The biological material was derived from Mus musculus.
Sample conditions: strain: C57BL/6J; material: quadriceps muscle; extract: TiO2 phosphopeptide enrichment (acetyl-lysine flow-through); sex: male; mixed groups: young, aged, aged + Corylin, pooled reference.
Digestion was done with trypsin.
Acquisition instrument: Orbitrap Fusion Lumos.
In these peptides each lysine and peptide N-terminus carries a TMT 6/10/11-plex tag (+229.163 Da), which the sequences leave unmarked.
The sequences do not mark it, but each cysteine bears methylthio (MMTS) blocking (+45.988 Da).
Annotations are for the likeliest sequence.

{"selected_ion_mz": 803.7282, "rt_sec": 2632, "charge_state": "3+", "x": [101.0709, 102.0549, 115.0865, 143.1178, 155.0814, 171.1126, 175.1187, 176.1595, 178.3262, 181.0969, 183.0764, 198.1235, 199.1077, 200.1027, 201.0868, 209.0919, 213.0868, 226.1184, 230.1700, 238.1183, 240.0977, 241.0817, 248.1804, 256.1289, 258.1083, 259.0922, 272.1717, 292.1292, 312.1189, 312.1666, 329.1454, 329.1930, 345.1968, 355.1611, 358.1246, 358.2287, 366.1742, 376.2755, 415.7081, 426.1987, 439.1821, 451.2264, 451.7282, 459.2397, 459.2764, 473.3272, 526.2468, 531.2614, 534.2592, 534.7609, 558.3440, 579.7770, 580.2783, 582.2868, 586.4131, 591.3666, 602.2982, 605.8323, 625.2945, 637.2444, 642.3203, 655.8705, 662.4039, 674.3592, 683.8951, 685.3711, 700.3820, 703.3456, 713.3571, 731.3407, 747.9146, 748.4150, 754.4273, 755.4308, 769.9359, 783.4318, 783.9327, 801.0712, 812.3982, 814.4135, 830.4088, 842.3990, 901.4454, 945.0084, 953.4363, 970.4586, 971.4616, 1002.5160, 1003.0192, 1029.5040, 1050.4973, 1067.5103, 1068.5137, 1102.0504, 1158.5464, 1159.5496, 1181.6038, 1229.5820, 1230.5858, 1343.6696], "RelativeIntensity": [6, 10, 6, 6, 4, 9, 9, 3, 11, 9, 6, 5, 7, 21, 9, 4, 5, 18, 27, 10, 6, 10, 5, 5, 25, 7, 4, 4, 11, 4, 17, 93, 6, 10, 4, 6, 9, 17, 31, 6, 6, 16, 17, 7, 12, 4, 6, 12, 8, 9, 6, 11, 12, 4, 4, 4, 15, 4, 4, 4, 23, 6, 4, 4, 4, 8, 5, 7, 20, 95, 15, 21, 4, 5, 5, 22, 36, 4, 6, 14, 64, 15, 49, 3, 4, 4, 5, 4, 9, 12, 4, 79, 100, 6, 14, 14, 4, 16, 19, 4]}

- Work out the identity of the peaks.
  175.1187: y1+ +R
272.1717: y2+ +P
329.1930: y3+ +G
642.3203: y6+ +PTD
713.3571: y7+ +A
842.3990: y8+ +E
970.4586: y9+ +Q
1067.5103: y10+ +P
534.2592: y10++
345.1968: b1+ +D
531.2614: b3+ +GE
602.2982: b4+ +A
731.3407: b5+ +E
830.4088: b6+ +V
901.4454: b7+ +A
1029.5040: b8+ +Q
1158.5464: b9+ +E
1229.5820: b10+ +A
312.1666: y3-NH3+
625.2945: y6-NH3+
953.4363: y9-NH3+
582.2868: y11-NH3++
812.3982: b6-H2O+
703.3456: a5+
143.1178: internal VA-CO
155.0814: internal GP
171.1126: internal VA
181.0969: internal PT-H2O
183.0764: internal EA-H2O
198.1235: internal PQ-CO
199.1077: internal PT
200.1027: internal AQ
201.0868: internal EA
226.1184: internal PQ
240.0977: internal QE-H2O
258.1083: internal QE
329.1454: internal AQE
355.1611: internal PQE
426.1987: internal PQEA
101.0709: immonium Q
102.0549: immonium E
230.1700: whole tag
534.7609: y10++ isotope
971.4616: y9+ isotope
1068.5137: y10+ isotope
1159.5496: b9+ isotope
1230.5858: b10+ isotope

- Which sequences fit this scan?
  1. DGEAEVAQEAIPQEAPTDGPR (99%)

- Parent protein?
  EH domain-binding protein 1-like protein 1 (Ehbp1l1, Q99MS7), residues 1394 to 1414.

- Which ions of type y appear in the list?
  y1, y2, y3, y6, y7, y8, y9 and y10.